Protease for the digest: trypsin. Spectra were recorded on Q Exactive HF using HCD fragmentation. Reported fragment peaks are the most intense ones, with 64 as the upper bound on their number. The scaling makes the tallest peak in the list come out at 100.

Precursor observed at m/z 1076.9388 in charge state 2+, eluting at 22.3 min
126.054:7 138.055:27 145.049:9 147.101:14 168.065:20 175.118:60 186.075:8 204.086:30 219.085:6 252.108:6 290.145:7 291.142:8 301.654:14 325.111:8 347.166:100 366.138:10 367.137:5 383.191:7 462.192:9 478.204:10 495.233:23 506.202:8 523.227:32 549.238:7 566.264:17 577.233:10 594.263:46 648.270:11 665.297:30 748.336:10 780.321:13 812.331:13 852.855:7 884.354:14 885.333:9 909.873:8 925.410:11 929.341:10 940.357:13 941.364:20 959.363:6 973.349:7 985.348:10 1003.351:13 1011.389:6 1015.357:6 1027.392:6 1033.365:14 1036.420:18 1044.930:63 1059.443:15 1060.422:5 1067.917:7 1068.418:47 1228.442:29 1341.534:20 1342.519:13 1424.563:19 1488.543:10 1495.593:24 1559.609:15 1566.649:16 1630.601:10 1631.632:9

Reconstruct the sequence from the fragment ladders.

Precursor record: m/z 1076.9388 | charge 2+ | neutral mass 2151.863 Da.

y ladder, starting at 19.018 for water plus a proton, read from the C-terminus:
y1 175.118: +156.100 = R
y2 290.145: +115.027 = D
y3 347.166: +57.021 = G
y4 462.192: +115.026 = D
y? 780.321: +318.129 = a gap that this step does not resolve
y? 940.357: +160.036 = C(+57.02)
y? 1011.389: +71.032 = A
y? 1068.418: +57.029 = G
y? 1228.442: +160.024 = C(+57.02)
y? 1341.534: +113.092 = L/I
y? 1559.609: +218.075 = a mass that would fit A + M(+15.99), or M + S
Intact peptide (MH+) less the final y ion: 593.26 = a gap that this step does not resolve

Series: b; read from: N-terminus; start: a proton (1.007):
b? 523.227: +522.220 = a gap that this step does not resolve
b? 594.263: +71.036 = A
b? 665.297: +71.034 = A
b? 812.331: +147.034 = M(+15.99)
b? 925.410: +113.079 = L/I

That gives [522.220]AAM[+15.9949]LC[+57.0215]GAC[+57.0215][318.129]DGDR; these steps do not settle the rest. Any L could be I.

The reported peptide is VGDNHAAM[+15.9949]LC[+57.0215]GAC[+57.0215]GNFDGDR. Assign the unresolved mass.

522.220: VGDNH, 522.219 by calculation
318.129: GNF, 318.133 by calculation
Whole peptide: calculated 2151.852 Da, measured 2151.863.

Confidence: 0.99
What each peak is: y1 at 175.118, y2 at 290.145, y3 at 347.166, y4 at 462.192, y7 at 780.321, y8 at 940.357, y9 at 1011.389, y10 at 1068.418, y11 at 1228.442, y12 at 1341.534, y13 at 1488.543, y14 at 1559.609, y16^2 at 884.354, y17^2 at 941.364, y19^2 at 1027.392, b5 at 523.227, b6 at 594.263, b7 at 665.297, b8 at 812.331, b9 at 925.410, y13-64 at 1424.563, y14-64 at 1495.593, b5-17 at 506.202, b6-17 at 577.233, b7-17 at 648.270, b8-64 at 748.336, a5 at 495.233, a6 at 566.264, parent-64^2 at 1044.930, parent-18^2 at 1067.917, internal NH at 252.108, internal DNH at 367.137